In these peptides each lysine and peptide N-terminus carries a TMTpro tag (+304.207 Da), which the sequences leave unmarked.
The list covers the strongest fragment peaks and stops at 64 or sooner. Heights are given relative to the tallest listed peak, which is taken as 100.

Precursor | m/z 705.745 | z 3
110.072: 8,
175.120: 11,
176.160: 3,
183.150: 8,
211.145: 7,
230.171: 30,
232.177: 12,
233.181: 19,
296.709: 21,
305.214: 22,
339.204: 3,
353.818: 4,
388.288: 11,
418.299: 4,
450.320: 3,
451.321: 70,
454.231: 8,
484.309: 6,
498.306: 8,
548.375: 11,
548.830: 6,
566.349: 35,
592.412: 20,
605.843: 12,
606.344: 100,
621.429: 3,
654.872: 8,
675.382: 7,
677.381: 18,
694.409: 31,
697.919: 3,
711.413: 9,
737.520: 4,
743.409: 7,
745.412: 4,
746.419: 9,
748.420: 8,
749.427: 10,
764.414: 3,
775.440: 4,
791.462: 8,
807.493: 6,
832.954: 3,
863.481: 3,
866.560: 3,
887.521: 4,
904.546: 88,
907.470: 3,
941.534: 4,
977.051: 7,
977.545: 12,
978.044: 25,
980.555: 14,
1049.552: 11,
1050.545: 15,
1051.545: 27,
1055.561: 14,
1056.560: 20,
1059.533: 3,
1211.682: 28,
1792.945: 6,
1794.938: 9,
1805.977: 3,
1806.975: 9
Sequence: KEETDPLQDK
Confidence in the match: high
Molecular formula: C74[13C]21H158N16[15N]6O30
Monoisotopic mass: 2114.2041 Da
Intensity explained: 53%
Cleavages seen: 9 of 9
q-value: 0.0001
From protein: Protein FAM210A (Fam210a, Q8BGY7)
Taxon: Mus musculus
Order not shown by the fragments: none
Identified fragments: 183.150 = internal PL-CO; 211.145 = internal PL; 305.214 = whole tag; 339.204 = internal PLQ; 451.321 = y1+; 454.231 = internal DPLQ; 498.306 = b3++; 548.830 = b4++; 566.349 = y2+; 606.344 = b5++; 654.872 = b6++; 677.381 = y3-NH3+; 694.409 = y3+; 711.413 = b7++; 737.520 = b1+; 775.440 = b8++; 807.493 = y4+; 832.954 = b9++; 866.560 = b2+; 887.521 = y5-NH3+; 904.546 = y5+; 1211.682 = b5+

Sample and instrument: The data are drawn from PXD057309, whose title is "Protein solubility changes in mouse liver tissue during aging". The origin of the sample is Mus musculus. Liver fractions run on short gels, in-gel trypsin digestion, TMT 18-plex labelling, pooled, basic pH reverse-phase offline fractionation, nano C18 acidic LC-MS/MS (90 min) in data-dependent HCD mode. Sample details: run type: fraction series; material: liver; fraction: 31. Enzymatic digestion was performed using trypsin. Instrument: Orbitrap Exploris 480; fragmentation: HCD.